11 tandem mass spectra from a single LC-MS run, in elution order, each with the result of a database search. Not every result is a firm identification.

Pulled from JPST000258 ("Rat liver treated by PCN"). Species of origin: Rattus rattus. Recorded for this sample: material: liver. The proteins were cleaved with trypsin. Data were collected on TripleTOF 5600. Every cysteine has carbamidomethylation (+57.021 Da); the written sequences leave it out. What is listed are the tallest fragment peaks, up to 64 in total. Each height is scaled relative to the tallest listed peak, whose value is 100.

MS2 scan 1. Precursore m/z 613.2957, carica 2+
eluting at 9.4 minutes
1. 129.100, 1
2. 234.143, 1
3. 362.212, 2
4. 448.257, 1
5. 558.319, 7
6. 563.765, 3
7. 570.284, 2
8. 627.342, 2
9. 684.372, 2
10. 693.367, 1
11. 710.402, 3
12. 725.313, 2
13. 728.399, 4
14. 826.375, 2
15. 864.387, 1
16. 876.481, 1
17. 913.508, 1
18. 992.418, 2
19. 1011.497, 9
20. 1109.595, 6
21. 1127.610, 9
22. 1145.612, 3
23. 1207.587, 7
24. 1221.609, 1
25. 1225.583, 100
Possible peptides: {"VDGKTS[+79.9663]PVQSK": "98%"}
Chemical formula: C48H85N14O21P
Precursor mass error: +1.4 ppm
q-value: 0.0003
Interpreted peaks: {"234.14": "y(2)", "558.32": "y(5)", "725.31": "y(6)", "826.38": "y(7)", "1011.50": "y(9)", "563.77": "y(10)^2", "864.39": "b(8)", "627.34": "y(6)-H3PO4", "728.40": "y(7)-H3PO4", "913.51": "y(9)-H3PO4", "570.28": "b(6)-H3PO4", "1225.58": "parent"}

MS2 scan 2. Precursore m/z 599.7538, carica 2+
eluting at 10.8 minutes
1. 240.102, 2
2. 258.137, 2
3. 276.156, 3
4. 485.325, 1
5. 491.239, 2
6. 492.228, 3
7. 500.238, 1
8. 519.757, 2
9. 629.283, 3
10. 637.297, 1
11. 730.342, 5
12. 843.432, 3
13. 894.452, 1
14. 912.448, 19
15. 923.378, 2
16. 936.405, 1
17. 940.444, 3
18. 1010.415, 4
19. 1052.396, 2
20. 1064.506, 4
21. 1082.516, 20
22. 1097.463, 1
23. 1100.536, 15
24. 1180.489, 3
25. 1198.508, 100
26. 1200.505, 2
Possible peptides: {"TSS[+79.9663]LTHSEEK": "95%"}
Chemical formula: C45H76N13O23P
Precursor mass error: +1.3 ppm
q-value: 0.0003
Interpreted peaks: {"276.16": "y(2)", "492.23": "y(4)", "629.28": "y(5)", "730.34": "y(6)", "843.43": "y(7)", "1010.42": "y(8)", "1097.46": "y(9)", "1052.40": "b(9)", "912.45": "y(8)-H3PO4", "500.24": "y(9)-H3PO4^2", "1198.51": "parent"}

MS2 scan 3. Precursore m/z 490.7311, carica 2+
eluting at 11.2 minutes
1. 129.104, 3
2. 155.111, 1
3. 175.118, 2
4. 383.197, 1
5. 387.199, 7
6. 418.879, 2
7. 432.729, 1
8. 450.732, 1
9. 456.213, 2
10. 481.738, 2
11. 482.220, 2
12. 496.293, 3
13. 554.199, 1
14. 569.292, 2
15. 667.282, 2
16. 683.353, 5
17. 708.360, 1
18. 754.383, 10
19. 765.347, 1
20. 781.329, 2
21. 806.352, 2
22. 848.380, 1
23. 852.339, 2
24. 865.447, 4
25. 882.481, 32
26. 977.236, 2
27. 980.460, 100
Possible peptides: {"KANLS[+79.9663]PDR": "99%"}
Chemical formula: C37H66N13O16P
Precursor mass error: -1.2 ppm
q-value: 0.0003
Interpreted peaks: {"175.12": "y(1)", "387.20": "y(3)", "554.20": "y(4)", "667.28": "y(5)", "781.33": "y(6)", "806.35": "b(7)", "456.21": "y(4)-H3PO4", "683.35": "y(6)-H3PO4", "754.38": "y(7)-H3PO4", "496.29": "b(5)-H3PO4", "708.36": "b(7)-H3PO4", "482.22": "parent-NH3^2", "980.46": "parent"}

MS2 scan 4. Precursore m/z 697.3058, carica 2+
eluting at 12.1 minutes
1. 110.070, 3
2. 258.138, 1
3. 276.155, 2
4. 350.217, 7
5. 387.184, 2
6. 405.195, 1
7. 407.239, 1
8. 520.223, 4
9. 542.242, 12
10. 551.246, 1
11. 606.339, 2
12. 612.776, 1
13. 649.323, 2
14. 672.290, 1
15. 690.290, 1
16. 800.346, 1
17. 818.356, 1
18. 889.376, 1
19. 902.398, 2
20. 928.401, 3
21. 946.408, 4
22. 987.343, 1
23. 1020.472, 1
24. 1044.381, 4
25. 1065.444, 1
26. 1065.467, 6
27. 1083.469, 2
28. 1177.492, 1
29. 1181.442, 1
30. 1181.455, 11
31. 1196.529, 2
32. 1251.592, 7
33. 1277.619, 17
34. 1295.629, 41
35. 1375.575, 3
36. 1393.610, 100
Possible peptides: {"VLHGAQTS[+79.9663]DEEK": "75%", "VLHGAQT[+79.9663]SDEEK": "25%"}
Interpreted peaks under the best match: {"276.16": "y(2)", "405.20": "y(3)", "520.22": "y(4)", "1044.38": "y(9)", "1181.44": "y(10)", "350.22": "b(3)", "407.24": "b(4)", "606.34": "b(6)", "387.18": "y(3)-H2O", "690.29": "y(6)-H3PO4", "818.36": "y(7)-H3PO4", "889.38": "y(8)-H3PO4", "946.41": "y(9)-H3PO4", "1083.47": "y(10)-H3PO4", "542.24": "y(10)-H3PO4^2", "1020.47": "b(10)-H3PO4", "110.07": "imm. H"}

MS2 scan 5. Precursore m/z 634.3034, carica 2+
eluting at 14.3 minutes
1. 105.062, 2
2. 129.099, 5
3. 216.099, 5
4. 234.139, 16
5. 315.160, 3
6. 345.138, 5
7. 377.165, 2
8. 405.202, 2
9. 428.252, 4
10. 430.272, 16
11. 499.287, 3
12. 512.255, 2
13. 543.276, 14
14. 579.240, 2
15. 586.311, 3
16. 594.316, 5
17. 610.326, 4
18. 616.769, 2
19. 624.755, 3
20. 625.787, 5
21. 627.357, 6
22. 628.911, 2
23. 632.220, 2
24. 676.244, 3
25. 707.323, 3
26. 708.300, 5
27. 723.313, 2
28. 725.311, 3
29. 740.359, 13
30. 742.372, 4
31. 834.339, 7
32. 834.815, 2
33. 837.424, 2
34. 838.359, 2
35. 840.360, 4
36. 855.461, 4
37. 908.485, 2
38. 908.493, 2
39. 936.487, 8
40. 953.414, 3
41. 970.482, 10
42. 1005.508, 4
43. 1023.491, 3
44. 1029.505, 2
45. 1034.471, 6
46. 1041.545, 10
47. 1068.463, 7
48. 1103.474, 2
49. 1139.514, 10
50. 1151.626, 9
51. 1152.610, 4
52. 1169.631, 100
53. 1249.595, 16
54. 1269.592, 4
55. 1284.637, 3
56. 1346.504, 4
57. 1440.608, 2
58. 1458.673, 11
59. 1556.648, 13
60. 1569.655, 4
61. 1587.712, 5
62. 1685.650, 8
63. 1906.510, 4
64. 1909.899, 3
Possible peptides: {"KADIDQS[+79.9663]PVSK": "99%"}
Chemical formula: C50H87N14O22P
Precursor mass error: +5.2 ppm
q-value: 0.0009
Interpreted peaks: {"430.27": "y(4)", "725.31": "y(6)", "840.36": "y(7)", "1068.46": "y(9)", "1139.51": "y(10)", "428.25": "b(4)", "543.28": "b(5)", "1034.47": "b(9)", "499.29": "y(5)-H3PO4", "627.36": "y(6)-H3PO4", "707.32": "y(6)-H2O", "708.30": "y(6)-NH3", "742.37": "y(7)-H3PO4", "855.46": "y(8)-H3PO4", "970.48": "y(9)-H3PO4", "1041.55": "y(10)-H3PO4", "740.36": "b(7)-H3PO4", "837.42": "b(8)-H3PO4", "936.49": "b(9)-H3PO4", "1023.49": "b(10)-H3PO4", "1103.47": "b(10)-H2O", "512.26": "b(10)-H3PO4^2", "625.79": "parent-NH3^2"}

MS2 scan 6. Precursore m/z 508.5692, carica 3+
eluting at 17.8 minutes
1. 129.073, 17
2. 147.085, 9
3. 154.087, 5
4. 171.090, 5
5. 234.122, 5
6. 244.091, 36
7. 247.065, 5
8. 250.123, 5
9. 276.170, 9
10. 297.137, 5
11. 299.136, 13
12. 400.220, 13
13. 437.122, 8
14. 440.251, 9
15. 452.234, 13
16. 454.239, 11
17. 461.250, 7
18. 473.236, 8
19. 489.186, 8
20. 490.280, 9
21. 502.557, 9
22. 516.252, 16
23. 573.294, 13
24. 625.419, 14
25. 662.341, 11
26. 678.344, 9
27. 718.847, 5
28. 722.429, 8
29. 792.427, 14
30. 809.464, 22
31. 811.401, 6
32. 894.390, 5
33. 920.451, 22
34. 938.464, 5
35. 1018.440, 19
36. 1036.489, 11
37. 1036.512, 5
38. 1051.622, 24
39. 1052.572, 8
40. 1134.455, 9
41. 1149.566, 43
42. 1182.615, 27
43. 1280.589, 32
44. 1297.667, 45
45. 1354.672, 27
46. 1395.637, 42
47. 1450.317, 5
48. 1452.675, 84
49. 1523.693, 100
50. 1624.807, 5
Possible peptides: {"AGDMLEDS[+79.9663]PKRPK": "99%"}
Chemical formula: C60H103N18O24PS
Precursor mass error: +0.4 ppm
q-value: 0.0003
Interpreted peaks: {"625.42": "y(5)", "792.43": "y(6)", "1036.49": "y(8)", "1149.57": "y(9)", "1280.59": "y(10)", "1395.64": "y(11)", "1452.68": "y(12)", "244.09": "b(3)", "809.46": "y(7)-H3PO4", "1182.62": "y(10)-H3PO4", "1297.67": "y(11)-H3PO4", "1354.67": "y(12)-H3PO4", "502.56": "parent-H2O^3", "1523.69": "parent"}

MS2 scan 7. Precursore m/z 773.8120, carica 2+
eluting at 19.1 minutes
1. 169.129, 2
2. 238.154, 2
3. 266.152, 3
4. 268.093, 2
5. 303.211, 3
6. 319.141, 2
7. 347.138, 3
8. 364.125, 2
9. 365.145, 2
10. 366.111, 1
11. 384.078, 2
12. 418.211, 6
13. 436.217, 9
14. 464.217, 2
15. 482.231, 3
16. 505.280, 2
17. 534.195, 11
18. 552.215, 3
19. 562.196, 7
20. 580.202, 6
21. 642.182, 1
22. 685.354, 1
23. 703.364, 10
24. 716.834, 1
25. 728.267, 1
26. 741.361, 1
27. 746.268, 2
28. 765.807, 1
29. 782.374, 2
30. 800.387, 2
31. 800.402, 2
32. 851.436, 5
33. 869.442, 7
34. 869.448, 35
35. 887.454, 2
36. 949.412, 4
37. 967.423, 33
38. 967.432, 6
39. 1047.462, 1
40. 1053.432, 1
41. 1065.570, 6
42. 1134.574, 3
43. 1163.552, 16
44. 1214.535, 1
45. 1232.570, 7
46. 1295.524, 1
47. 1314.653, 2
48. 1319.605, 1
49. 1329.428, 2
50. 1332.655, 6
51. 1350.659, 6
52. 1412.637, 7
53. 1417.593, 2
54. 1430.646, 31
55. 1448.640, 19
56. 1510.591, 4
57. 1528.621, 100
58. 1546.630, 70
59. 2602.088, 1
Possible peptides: {"ESS[+79.9663]PVPS[+79.9663]PTSDRK": "85%", "ES[+79.9663]SPVPS[+79.9663]PTSDRK": "10%"}
Chemical formula: C57H97N17O29P2
Precursor mass error: -1.2 ppm
Interpreted peaks under the best match: {"303.21": "y(2)", "505.28": "y(4)", "703.36": "y(6)", "967.42": "y(8)", "1163.55": "y(10)", "1417.59": "y(12)", "384.08": "b(3)", "580.20": "b(5)", "685.35": "y(6)-H2O", "869.45": "y(8)-H3PO4", "949.41": "y(8)-H2O", "1065.57": "y(10)-H3PO4", "1232.57": "y(11)-H3PO4", "1319.61": "y(12)-H3PO4", "482.23": "b(5)-H3PO4", "562.20": "b(5)-H2O", "746.27": "b(7)-H3PO4", "364.13": "internal-S[+79.9663]PV"}

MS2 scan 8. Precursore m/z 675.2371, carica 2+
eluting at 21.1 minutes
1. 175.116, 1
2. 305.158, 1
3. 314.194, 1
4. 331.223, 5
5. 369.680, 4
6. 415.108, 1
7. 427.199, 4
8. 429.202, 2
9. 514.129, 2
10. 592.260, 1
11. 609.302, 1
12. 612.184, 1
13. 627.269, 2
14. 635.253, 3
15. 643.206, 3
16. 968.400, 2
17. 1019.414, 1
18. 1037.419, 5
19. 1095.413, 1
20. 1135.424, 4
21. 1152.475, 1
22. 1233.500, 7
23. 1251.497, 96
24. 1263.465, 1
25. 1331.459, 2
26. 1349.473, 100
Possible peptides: {"[+42.0106]-GDS[+79.9663]DDEYDRR": "90%"}
Chemical formula: C49H73N16O27P
Precursor mass error: +2.1 ppm
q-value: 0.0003
Interpreted peaks: {"175.12": "y(1)", "331.22": "y(2)", "609.30": "y(4)", "369.68": "y(5)^2", "427.20": "y(6)^2", "968.40": "y(7)", "1135.42": "y(8)", "314.19": "y(2)-NH3", "1037.42": "y(8)-H3PO4", "1152.48": "y(9)-H3PO4"}

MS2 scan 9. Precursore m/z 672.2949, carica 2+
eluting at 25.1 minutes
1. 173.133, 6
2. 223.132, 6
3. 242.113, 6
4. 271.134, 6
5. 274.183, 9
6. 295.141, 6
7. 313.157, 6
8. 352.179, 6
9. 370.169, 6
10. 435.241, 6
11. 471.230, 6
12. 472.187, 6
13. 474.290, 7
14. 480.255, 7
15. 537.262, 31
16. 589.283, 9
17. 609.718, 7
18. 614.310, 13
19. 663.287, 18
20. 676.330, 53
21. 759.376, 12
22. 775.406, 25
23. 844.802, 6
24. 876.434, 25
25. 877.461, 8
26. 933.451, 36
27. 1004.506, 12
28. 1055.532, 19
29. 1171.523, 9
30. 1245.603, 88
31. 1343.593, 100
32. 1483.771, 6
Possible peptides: {"TAS[+79.9663]AGTVSDAEVR": "75%", "T[+79.9663]ASAGTVSDAEVR": "20%"}
Interpreted peaks under the best match: {"274.18": "y(2)", "589.28": "y(5)", "676.33": "y(6)", "775.41": "y(7)", "876.43": "y(8)", "933.45": "y(9)", "1004.51": "y(10)", "537.26": "y(11)-H3PO4^2", "242.11": "b(3)-H3PO4", "370.17": "b(5)-H3PO4", "663.29": "parent-H2O^2"}

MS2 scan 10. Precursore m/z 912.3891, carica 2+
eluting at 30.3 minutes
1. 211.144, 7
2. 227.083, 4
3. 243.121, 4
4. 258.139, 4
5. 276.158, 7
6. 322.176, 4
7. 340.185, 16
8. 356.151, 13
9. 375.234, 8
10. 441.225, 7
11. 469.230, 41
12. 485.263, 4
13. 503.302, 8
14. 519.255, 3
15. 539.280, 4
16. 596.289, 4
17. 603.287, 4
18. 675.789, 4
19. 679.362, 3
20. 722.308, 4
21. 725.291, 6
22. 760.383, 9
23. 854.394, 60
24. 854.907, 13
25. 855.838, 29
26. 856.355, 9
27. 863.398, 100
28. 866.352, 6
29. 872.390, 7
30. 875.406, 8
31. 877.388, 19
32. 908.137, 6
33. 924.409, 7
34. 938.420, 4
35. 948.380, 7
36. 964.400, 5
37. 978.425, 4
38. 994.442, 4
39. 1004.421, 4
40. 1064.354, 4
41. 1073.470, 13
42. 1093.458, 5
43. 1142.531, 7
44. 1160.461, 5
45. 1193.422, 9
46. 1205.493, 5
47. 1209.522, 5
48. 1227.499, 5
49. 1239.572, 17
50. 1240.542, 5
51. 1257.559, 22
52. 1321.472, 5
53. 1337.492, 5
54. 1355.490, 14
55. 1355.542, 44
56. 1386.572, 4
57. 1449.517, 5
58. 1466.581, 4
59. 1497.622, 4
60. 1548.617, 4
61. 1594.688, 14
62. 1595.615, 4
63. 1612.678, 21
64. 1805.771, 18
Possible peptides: {"LPEEPSS[+79.9663]EDEQQVEK": "85%", "LPEEPS[+79.9663]SEDEQQVEK": "5%"}
Chemical formula: C72H115N18O35P
Precursor mass error: +6.9 ppm
Interpreted peaks under the best match: {"276.16": "y(2)", "760.38": "y(6)", "875.41": "y(7)", "1355.54": "y(11)", "855.84": "y(14)^2", "211.14": "b(2)", "340.19": "b(3)", "469.23": "b(4)", "1193.42": "b(10)", "1321.47": "b(11)", "1449.52": "b(12)", "1548.62": "b(13)", "485.26": "y(4)-H2O", "1073.47": "y(9)-H3PO4", "1257.56": "y(11)-H3PO4", "1466.58": "y(12)-H2O", "1595.62": "y(13)-H2O", "1612.68": "y(14)-H3PO4", "322.18": "b(3)-H2O", "863.40": "parent-H3PO4^2"}

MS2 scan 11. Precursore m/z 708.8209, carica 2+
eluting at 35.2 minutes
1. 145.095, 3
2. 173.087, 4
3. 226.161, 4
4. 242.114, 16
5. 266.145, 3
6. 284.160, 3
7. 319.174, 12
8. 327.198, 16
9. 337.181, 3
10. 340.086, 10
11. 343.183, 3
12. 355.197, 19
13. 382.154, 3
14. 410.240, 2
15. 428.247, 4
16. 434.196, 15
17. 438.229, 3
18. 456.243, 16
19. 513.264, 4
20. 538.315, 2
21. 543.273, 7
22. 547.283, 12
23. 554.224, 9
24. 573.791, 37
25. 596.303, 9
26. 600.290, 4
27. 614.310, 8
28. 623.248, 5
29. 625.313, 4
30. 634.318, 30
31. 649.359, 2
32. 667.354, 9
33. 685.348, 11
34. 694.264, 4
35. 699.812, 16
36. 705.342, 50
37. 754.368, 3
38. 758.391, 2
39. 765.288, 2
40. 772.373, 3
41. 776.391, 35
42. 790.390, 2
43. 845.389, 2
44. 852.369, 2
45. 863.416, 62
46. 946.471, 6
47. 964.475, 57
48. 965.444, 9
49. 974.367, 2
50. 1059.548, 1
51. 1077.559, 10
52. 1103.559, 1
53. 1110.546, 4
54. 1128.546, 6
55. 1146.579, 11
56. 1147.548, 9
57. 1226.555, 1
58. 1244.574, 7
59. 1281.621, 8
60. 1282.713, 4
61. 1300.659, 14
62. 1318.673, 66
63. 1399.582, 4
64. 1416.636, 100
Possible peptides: {"TAS[+79.9663]LTSAASIDGSR": "98%"}
Chemical formula: C53H94N17O26P
Precursor mass error: -1.5 ppm
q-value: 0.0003
Interpreted peaks: {"319.17": "y(3)", "434.20": "y(4)", "547.28": "y(5)", "634.32": "y(6)", "705.34": "y(7)", "776.39": "y(8)", "863.42": "y(9)", "964.48": "y(10)", "1077.56": "y(11)", "1244.57": "y(12)", "340.09": "b(3)", "554.22": "b(5)", "758.39": "y(8)-H2O", "946.47": "y(10)-H2O", "1059.55": "y(11)-H2O", "1146.58": "y(12)-H3PO4", "1226.56": "y(12)-H2O", "573.79": "y(12)-H3PO4^2", "242.11": "b(3)-H3PO4", "355.20": "b(4)-H3PO4", "456.24": "b(5)-H3PO4", "543.27": "b(6)-H3PO4", "623.25": "b(6)-H2O", "614.31": "b(7)-H3PO4", "685.35": "b(8)-H3PO4", "772.37": "b(9)-H3PO4", "965.44": "b(10)-H2O", "145.10": "a(2)", "699.81": "parent-H2O^2", "1416.64": "parent"}